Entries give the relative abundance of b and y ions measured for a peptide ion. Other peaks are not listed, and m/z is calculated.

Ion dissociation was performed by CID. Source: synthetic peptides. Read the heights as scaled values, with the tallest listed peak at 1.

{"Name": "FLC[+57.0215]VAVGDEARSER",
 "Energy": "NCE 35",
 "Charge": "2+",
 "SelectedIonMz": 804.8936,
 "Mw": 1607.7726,
 "mz_values": [747.374,747.386,1434.668,591.296,674.817,618.332,421.190,862.401,862.413,919.423,731.359,690.364,594.802,391.194,545.268,1218.594,1089.528,1018.491,460.215,261.160,520.259,509.749,547.295,1188.597,991.455,717.838,1348.627,304.162,1305.626,653.316,609.800,1062.492,1461.711],
 "intensity_values": [1.000,1.000,0.362,0.329,0.253,0.244,0.204,0.195,0.195,0.153,0.152,0.147,0.101,0.098,0.096,0.093,0.088,0.085,0.071,0.058,0.056,0.056,0.055,0.036,0.030,0.030,0.021,0.018,0.016,0.014,0.007,0.005,0.002],
 "label": ["y6+","b7+","b13+","b5+","y12++","y5+","b3+","y7+","b8+","y8+","y13++","b6+","y11++","y3+","y10++","b11+","y10+","y9+","y8++","b2+","b4+","y9++","y4+","y11+","b9+","b13++","y12+","y2+","b12+","b12++","b11++","b10+","y13+"]}

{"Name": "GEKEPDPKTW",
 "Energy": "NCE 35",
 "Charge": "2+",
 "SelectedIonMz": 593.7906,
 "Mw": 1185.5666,
 "mz_values": [531.293,656.289,743.372,444.209,500.759,491.746,881.436,306.145,315.166,872.415,205.097,982.484,1000.510,441.222,434.240,541.262,646.320,565.280,187.071,436.711,753.341,372.190,271.134,377.174],
 "intensity_values": [1.000,0.850,0.359,0.323,0.150,0.147,0.130,0.100,0.085,0.073,0.025,0.021,0.017,0.015,0.009,0.009,0.006,0.005,0.005,0.004,0.003,0.001,0.001,0.001],
 "label": ["y4+","b6+","y6+","b4+","y8++","b9++","b8+","y2+","b3+","y7+","y1+","b9+","y8+","b8++","y3+","b5+","y5+","y9++","b2+","y7++","b7+","y6++","b5++","b7++"]}

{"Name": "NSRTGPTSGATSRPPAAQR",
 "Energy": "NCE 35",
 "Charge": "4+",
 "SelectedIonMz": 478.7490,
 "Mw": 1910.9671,
 "mz_values": [465.225,492.273,556.302,599.818,599.982,527.791,441.749,400.214,401.196,459.231,516.253,466.248,357.680,358.183,429.707,714.353,518.938,570.971,457.564,398.233,650.342,352.197,559.265,328.518,801.385,374.215,425.213,639.357,320.182,858.406,637.316,433.897,542.305,698.868,371.204,685.842,202.082,613.305,445.252,579.959,485.255,271.656,175.119,258.630,929.444,727.379,303.178,223.130,805.406,869.435,734.369,230.119,769.887,489.915,795.458,265.824],
 "intensity_values": [1.000,0.968,0.895,0.472,0.472,0.422,0.237,0.227,0.199,0.187,0.177,0.172,0.151,0.151,0.141,0.125,0.112,0.110,0.095,0.073,0.068,0.044,0.043,0.040,0.038,0.030,0.024,0.021,0.019,0.017,0.017,0.016,0.016,0.014,0.014,0.013,0.011,0.011,0.011,0.009,0.007,0.007,0.006,0.005,0.004,0.003,0.002,0.001,0.001,0.001,0.001,0.001,0.001,0.001,0.001,0.001],
 "label": ["b10++","y9++","y11++","y12++","y18+++","y10++","y8++","y12+++","b8++","b4+","b5+","y14+++","b7++","b3+","b9++","b7+","y16+++","y17+++","b14+++","y7++","y13++","y10+++","b12++","y9+++","b8+","y3+","b13+++","y6+","y6++","b9+","b13++","y13+++","y5+","y14++","y11+++","b14++","b2+","b6+","y4+","b18+++","y15+++","y5++","y1+","b5++","b10+","y15++","y2+","y4++","b17++","b18++","b15++","b4++","b16++","b15+++","y7+","y7+++"]}

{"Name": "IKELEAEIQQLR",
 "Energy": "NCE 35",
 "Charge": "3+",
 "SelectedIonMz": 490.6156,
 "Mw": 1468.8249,
 "mz_values": [544.320,416.262,463.763,813.435,329.206,527.793,657.404,429.246,407.221,288.203,613.356,591.822,684.393,175.119,393.727,614.830,926.519,484.313,272.664,242.186,648.364,342.700,371.229,786.447,678.878,1054.578,550.309,857.484,307.181,208.634,186.118,1182.636],
 "intensity_values": [1.000,0.617,0.489,0.466,0.349,0.292,0.242,0.204,0.198,0.193,0.174,0.161,0.146,0.124,0.117,0.105,0.101,0.095,0.094,0.093,0.087,0.044,0.041,0.039,0.036,0.030,0.021,0.011,0.011,0.008,0.001,0.001],
 "label": ["y4+","y3+","b8++","b7+","y5++","b9++","y5+","y7++","b7++","y2+","b5+","b10++","b6+","y1+","y6++","y10++","b8+","b4+","y4++","b2+","b11++","b6++","b3+","y6+","y11++","b9+","y9++","y7+","b5++","y3++","b3++","b10+"]}

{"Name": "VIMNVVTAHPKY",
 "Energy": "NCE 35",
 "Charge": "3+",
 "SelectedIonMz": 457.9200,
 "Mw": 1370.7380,
 "mz_values": [580.300,213.160,514.780,408.224,407.229,716.373,358.690,815.441,557.312,595.839,182.081,615.325,914.509,344.200,544.288,483.265,656.380,310.176,636.842,272.648,308.166,757.428,965.524,1028.552,828.465,457.758],
 "intensity_values": [1.000,0.122,0.060,0.042,0.041,0.036,0.023,0.021,0.017,0.017,0.013,0.008,0.008,0.007,0.007,0.005,0.005,0.003,0.002,0.002,0.002,0.001,0.001,0.001,0.001,0.001],
 "label": ["y10++","b2+","y9++","y7++","y3+","y6+","y6++","y7+","b5+","b11++","y1+","y5+","y8+","b3+","y4+","b9++","b6+","y2+","y11++","y4++","y5++","b7+","b9+","y9+","b8+","y8++"]}

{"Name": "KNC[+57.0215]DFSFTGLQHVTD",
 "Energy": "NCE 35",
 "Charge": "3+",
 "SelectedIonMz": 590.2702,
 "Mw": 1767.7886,
 "mz_values": [818.383,767.859,769.384,820.854,235.092,500.713,763.833,718.325,752.303,529.224,649.795,552.770,471.220,712.362,509.254,599.278,899.372,435.719,385.196,870.432,665.271,518.203,376.655,300.143,450.189,1000.419,356.685,334.161,403.176,236.114,626.304,243.145,1057.441,333.139,1017.500,1170.525,1104.532,202.092,1298.583,1251.600],
 "intensity_values": [1.000,0.781,0.209,0.127,0.092,0.085,0.083,0.077,0.055,0.053,0.049,0.048,0.048,0.041,0.041,0.040,0.036,0.036,0.033,0.031,0.031,0.028,0.023,0.020,0.020,0.014,0.013,0.012,0.010,0.009,0.008,0.007,0.007,0.003,0.002,0.002,0.002,0.001,0.001,0.001],
 "label": ["b14++","b13++","y7+","y14++","y2+","b8++","y13++","b12++","b6+","b9++","b11++","y10++","y4+","y6+","y9++","y5+","b7+","y8++","y7++","y8+","b5+","b4+","b6++","y5++","b7++","b8+","y6++","y3+","b3+","y4++","y11++","b2+","b9+","b5++","y9+","b10+","y10+","b3++","b11+","y11+"]}

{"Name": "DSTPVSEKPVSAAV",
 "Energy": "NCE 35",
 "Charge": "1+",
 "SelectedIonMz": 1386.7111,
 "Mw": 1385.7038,
 "mz_values": [1271.684,1083.604,1269.632,1198.595,671.409,887.483,1040.526,1184.652,716.310,543.314,1127.558,844.405,800.451,941.457,986.552,500.235,587.267,446.261,401.167],
 "intensity_values": [1.000,0.761,0.431,0.376,0.340,0.314,0.232,0.131,0.125,0.112,0.111,0.109,0.079,0.064,0.032,0.029,0.019,0.006,0.002],
 "label": ["y13+","y11+","b13+","b12+","y7+","y9+","b10+","y12+","b7+","y6+","b11+","b8+","y8+","b9+","y10+","b5+","b6+","y5+","b4+"]}

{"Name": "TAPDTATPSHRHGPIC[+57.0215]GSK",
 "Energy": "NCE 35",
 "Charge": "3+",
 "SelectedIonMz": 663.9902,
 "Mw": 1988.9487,
 "mz_values": [909.439,803.399,717.357,860.913,752.875,718.355,486.219,557.257,574.791,385.172,855.414,506.261,618.307,564.281,451.197,922.429,850.402,770.387,979.448,1011.515,428.211,270.145,1135.549,291.166,490.228,842.389,713.845,1332.659,226.102,359.681,755.357,661.334,1148.574],
 "intensity_values": [1.000,0.192,0.111,0.102,0.101,0.038,0.015,0.012,0.012,0.009,0.009,0.008,0.008,0.008,0.007,0.005,0.005,0.003,0.003,0.003,0.002,0.002,0.001,0.001,0.001,0.001,0.001,0.001,0.001,0.001,0.001,0.001,0.001],
 "label": ["y17++","y15++","y13++","y16++","y14++","y7+","b5+","b6+","y10++","b4+","y8+","y9++","y11++","y5+","y4+","b18++","b16++","b15++","b10+","y9+","y8++","b3+","b11+","y3+","b10++","b9+","b14++","y12+","y4++","y7++","b8+","y6+","y10+"]}

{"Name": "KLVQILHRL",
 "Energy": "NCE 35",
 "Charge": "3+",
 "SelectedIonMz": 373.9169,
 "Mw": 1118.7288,
 "mz_values": [496.324,425.262,582.397,439.782,538.346,469.313,269.677,213.135,390.248,288.203,651.430,326.219,341.255,494.824,348.244,235.160,242.186,416.774,779.489,291.702,132.102,695.481,878.557],
 "intensity_values": [1.000,0.845,0.349,0.298,0.272,0.150,0.142,0.111,0.062,0.058,0.053,0.051,0.050,0.035,0.028,0.023,0.022,0.021,0.020,0.016,0.012,0.010,0.001],
 "label": ["y8++","y3+","b5+","y7++","y4+","b4+","y4++","y3++","y6++","y2+","y5+","y5++","b3+","b8++","b6++","b4++","b2+","b7++","y6+","b5++","y1+","b6+","y7+"]}

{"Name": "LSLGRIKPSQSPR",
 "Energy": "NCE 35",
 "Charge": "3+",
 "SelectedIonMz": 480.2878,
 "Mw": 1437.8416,
 "mz_values": [663.386,619.870,671.347,336.177,768.509,563.328,574.294,201.123,487.262,359.204,433.285,640.414,384.758,584.346,527.330,400.225,175.119,272.172,632.872,371.229,534.817,244.135,540.830,799.442,314.207,912.526,264.169,865.562,287.651,952.594,180.106,136.589,1080.652],
 "intensity_values": [1.000,0.950,0.479,0.459,0.351,0.298,0.195,0.119,0.101,0.096,0.078,0.069,0.060,0.042,0.034,0.034,0.034,0.026,0.025,0.017,0.012,0.011,0.011,0.008,0.007,0.005,0.005,0.004,0.004,0.003,0.002,0.001,0.001],
 "label": ["y12++","y11++","y6+","y6++","b7+","y10++","y5+","b2+","y4+","y3+","b8++","b6+","b7++","b11++","b5+","y7++","y1+","y2+","b12++","b4+","y9++","y4++","b10++","y7+","b3+","y8+","b5++","b8+","y5++","b9+","y3++","y2++","b10+"]}